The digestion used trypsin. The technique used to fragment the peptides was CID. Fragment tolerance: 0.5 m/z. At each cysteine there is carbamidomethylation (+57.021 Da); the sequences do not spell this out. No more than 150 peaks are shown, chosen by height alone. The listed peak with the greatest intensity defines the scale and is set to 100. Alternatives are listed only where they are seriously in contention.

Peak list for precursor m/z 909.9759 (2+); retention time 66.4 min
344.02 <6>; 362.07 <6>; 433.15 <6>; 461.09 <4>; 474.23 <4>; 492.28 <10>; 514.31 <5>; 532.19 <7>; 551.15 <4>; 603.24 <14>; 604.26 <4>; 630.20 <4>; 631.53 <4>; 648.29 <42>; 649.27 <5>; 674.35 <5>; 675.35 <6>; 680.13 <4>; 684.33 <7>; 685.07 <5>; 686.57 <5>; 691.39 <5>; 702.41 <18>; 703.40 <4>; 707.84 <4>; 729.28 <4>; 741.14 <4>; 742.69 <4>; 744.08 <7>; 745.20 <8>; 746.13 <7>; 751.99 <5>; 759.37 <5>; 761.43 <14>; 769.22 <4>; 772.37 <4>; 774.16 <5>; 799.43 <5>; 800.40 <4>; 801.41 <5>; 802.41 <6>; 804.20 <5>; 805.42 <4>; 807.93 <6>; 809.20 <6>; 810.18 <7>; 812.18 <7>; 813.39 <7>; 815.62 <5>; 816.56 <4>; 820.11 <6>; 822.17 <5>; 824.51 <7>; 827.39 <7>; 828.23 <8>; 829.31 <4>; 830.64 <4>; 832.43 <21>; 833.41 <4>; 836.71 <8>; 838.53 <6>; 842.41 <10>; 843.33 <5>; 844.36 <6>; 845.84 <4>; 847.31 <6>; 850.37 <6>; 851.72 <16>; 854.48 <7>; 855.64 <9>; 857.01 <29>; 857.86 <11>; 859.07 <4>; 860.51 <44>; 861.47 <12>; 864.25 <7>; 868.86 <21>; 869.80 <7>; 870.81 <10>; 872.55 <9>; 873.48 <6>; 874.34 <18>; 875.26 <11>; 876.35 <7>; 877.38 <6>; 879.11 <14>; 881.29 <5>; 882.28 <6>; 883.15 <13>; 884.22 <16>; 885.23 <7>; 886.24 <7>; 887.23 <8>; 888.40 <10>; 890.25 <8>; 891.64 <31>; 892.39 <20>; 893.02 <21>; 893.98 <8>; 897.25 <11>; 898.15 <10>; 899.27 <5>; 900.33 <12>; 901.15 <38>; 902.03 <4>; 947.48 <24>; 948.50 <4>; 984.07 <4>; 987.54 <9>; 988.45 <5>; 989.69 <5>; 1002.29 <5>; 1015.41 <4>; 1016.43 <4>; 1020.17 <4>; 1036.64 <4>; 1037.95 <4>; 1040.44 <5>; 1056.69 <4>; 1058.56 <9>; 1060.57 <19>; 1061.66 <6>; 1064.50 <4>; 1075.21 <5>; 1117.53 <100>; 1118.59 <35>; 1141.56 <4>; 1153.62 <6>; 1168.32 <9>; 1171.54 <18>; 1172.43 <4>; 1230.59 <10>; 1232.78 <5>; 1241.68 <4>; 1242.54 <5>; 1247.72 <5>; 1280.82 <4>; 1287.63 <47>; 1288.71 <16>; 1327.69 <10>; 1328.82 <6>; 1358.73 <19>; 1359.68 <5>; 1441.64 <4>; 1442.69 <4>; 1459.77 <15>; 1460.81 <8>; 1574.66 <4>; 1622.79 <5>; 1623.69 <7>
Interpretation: VPYTAGIGLDAIGVETDK
Confidence: 0.99
Theoretical neutral mass: 1817.9411 Da
Precursor mass error: -2.1 ppm
Explained intensity: 44%
Bond coverage: 13 of 17
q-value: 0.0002
Annotation: y(4) = 492.28; y(6) +GV = 648.29; y(7) +I = 761.43; y(8) +A = 832.43; y(9) +D = 947.48; y(10) +L = 1060.57; y(11) +G = 1117.53; y(12) +I = 1230.59; y(13) +G = 1287.63; y(14) +A = 1358.73; y(15) +T = 1459.77; y(16) +Y = 1622.79; y(17)^2+ +P = 860.51; b(5) = 532.19; b(7) +GI = 702.41; b(8) +G = 759.37; b(9) +L = 872.55; b(10) +D = 987.54; b(11) +A = 1058.56; b(12) +I = 1171.54; b(14) +GV = 1327.69; b(5)-H2O = 514.31; b(7)-H2O = 684.33; b(9)-H2O = 854.48; b(12)-H2O = 1153.62; a(7) = 674.35; precursor-H2O^2+ = 901.15; y(6) M+1 = 649.27; b(7) M+1 = 703.40; y(8) M+1 = 833.41; b(9) M+1 = 873.48; y(9) M+1 = 948.50; b(10) M+1 = 988.45; y(10) M+1 = 1061.66; y(11) M+1 = 1118.59; b(12) M+1 = 1172.43; y(13) M+1 = 1288.71; b(14) M+1 = 1328.82; y(14) M+1 = 1359.68; y(15) M+1 = 1460.81